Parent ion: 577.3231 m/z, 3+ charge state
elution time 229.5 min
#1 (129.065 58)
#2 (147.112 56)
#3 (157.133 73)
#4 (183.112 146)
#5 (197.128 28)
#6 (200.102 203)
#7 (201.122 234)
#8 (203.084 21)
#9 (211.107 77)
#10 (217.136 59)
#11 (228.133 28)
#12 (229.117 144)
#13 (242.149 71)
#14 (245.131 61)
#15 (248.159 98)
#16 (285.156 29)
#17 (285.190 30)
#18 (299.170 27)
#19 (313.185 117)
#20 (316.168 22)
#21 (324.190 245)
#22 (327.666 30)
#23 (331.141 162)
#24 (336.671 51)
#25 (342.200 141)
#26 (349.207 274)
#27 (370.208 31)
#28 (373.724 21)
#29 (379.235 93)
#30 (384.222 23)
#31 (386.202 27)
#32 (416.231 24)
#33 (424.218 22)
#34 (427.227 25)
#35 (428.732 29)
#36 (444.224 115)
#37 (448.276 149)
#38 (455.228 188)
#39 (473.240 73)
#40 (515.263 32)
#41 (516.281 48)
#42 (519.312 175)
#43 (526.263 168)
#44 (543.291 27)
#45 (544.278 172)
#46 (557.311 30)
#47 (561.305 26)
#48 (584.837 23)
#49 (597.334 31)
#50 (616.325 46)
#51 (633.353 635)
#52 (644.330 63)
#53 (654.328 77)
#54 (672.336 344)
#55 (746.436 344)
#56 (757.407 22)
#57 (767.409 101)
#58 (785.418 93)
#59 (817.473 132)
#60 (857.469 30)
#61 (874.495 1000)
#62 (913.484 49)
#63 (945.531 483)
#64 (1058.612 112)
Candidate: EVLMAQIAGAINAVTTK (prob. 99%)
Modified residues: none | Chemical formula: C75H132N20O24S | Precursor error: +1.8 ppm | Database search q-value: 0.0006
Peaks accounted for: y1 147.11 | y2 248.16 | y3 349.21 | y4 448.28 | y5 519.31 | y6 633.35 | y7 746.44 | y7²⁺ 373.72 | y8 817.47 | y9 874.50 | y10 945.53 | y11 1058.61 | b2 229.12 | b3 342.20 | b4 473.24 | b5 544.28 | b6 672.34 | b7 785.42 | b9 913.48 | y6-NH3 616.33 | y9-NH3 857.47 | y12-H2O²⁺ 584.84 | b2-H2O 211.11 | b3-H2O 324.19 | b4-H2O 455.23 | b5-H2O 526.26 | b6-H2O 654.33 | b7-H2O 767.41 | a2 201.12 | a5 516.28 | internal AG 129.07 | internal AQ 200.10 | internal MA 203.08 | internal LM-CO 217.14 | internal IN 228.13 | internal QI 242.15 | internal LM 245.13 | internal NAV 285.16 | internal AIN 299.17 | internal AQI 313.19 | internal LMA 316.17 | internal MAQ 331.14 | internal QIAG 370.21 | internal AQIA 384.22 | internal NAVT 386.20 | internal LMAQ 444.22

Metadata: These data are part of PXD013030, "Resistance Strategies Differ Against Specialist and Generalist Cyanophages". The sample: organism: Synechococcus; treatment: cyanophage infection. The protease used was trypsin. Note that the data were acquired on Q Exactive with HCD fragmentation.